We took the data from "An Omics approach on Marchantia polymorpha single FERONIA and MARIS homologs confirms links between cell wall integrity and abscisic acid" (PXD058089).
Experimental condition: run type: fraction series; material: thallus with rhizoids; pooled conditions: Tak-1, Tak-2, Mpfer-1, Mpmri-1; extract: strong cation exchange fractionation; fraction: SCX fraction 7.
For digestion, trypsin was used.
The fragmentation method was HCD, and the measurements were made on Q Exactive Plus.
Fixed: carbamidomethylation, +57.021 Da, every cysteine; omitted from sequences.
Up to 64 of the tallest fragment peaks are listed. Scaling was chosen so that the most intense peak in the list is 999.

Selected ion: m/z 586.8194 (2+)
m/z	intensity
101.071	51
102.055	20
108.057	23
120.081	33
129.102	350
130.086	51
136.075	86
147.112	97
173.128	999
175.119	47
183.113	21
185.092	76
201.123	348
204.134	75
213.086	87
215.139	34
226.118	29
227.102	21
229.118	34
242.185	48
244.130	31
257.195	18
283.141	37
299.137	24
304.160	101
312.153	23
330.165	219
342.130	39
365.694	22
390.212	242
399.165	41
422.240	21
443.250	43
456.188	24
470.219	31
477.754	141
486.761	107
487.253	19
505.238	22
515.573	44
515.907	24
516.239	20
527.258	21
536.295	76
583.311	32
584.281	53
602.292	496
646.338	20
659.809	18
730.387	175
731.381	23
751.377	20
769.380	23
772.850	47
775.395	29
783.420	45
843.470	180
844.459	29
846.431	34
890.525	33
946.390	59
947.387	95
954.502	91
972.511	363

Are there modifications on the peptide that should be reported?
Negative.

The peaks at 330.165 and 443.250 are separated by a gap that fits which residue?
The gap is 113.085, which matches leucine or isoleucine (L/I), residue mass 113.084.

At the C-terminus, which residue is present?
Lysine, i.e. K.

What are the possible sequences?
{"TVELKPDWGK": "confident, 99%"}

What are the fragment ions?
y1 (147.11); y2 (204.13); y3 (390.21); y4 (505.24); y5 (602.29); y6 (730.39); y6²⁺ (365.69); y7 (843.47); y7²⁺ (422.24); y8 (972.51); y8²⁺ (486.76); y9²⁺ (536.30); b2 (201.12); b3 (330.17); b4 (443.25); b7 (783.42); y1-H2O (129.10); y1-NH3 (130.09); y5-H2O (584.28); y8-H2O (954.50); y8-H2O²⁺ (477.75); b2-H2O (183.11); b3-H2O (312.15); a2 (173.13); int(PD-CO) (185.09); int(PD) (213.09); int(VE) (229.12); int(LK) (242.19); int(PDW) (399.17); int(PDWG) (456.19); int(KPDW) (527.26); imm. E (102.06)

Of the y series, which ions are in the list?
y1, y2, y3, y4, y5, y6, y7, y8 and y9.

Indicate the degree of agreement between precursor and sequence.
Calc. m/z 586.8191, error +0.4 ppm.

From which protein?
STI1 domain-containing protein (AXG93_2953s1090, A0A176WLB3), residues 202 to 211.